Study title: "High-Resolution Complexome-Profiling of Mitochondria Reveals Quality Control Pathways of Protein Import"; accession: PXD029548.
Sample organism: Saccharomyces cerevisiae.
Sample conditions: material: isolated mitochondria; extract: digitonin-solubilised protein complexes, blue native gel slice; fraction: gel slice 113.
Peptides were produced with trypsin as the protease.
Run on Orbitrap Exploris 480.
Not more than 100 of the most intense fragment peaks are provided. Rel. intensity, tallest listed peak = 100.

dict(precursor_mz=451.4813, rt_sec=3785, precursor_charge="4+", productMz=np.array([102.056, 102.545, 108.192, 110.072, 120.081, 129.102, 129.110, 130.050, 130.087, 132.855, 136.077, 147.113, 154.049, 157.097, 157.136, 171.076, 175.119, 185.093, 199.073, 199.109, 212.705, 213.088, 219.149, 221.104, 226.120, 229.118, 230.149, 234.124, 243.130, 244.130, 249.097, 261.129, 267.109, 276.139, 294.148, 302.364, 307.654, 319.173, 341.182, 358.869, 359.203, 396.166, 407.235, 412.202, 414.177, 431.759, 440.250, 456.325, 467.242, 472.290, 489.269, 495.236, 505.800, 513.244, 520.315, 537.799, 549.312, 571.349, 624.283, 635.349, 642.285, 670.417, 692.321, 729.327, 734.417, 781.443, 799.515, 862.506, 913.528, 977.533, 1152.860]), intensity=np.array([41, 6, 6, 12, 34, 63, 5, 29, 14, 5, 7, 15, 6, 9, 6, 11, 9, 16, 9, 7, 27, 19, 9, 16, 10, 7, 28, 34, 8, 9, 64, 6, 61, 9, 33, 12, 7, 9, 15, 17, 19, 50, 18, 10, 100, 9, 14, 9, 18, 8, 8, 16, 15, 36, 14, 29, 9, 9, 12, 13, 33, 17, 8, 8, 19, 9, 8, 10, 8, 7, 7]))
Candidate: EHFVESPDKVDLIM(ox)K (99%)
Modified residues: oxidation on M14
Formula: C80H127N19O26S
Calculated monoisotopic mass: 1801.8920 Da
Explained intensity: 74%
Cleavages seen: 13 of 14
Protein: Probable 2-methylcitrate dehydratase (PDH1, Q12428)
Organism: Saccharomyces cerevisiae
Observed mass: 1801.896 Da
Residues the ladder does not order: E1-H2
Fragment assignments: 102.056 a(1) | 110.072 immonium H | 120.081 immonium F | 129.102 y(1)-H2O | 130.087 y(1)-NH3 | 147.113 y(1) | 157.097 internal SP-CO | 185.093 internal SP | 213.088 internal PD | 229.118 internal VE | 230.149 y(2)-CH4SO | 244.130 internal DK | 249.097 b(2)-H2O | 261.129 internal IM(ox) | 267.109 b(2) | 276.139 y(2)-H2O | 294.148 y(2) | 341.182 internal PDK | 358.869 y(9)³⁺ | 359.203 y(9)³⁺+i | 396.166 b(3)-H2O | 407.235 y(3) | 414.177 b(3) | 431.759 y(7)²⁺ | 440.250 internal PDKV | 489.269 y(8)²⁺ | 495.236 b(4)-H2O | 505.800 y(9)-CH4SO²⁺ | 513.244 b(4) | 520.315 y(4) | 537.799 y(9)²⁺ | 571.349 y(5)-CH4SO | 624.283 b(5)-H2O | 635.349 y(5) | 642.285 b(5) | 670.417 y(6)-CH4SO | 729.327 b(6) | 734.417 y(6) | 862.506 y(7) | 977.533 y(8)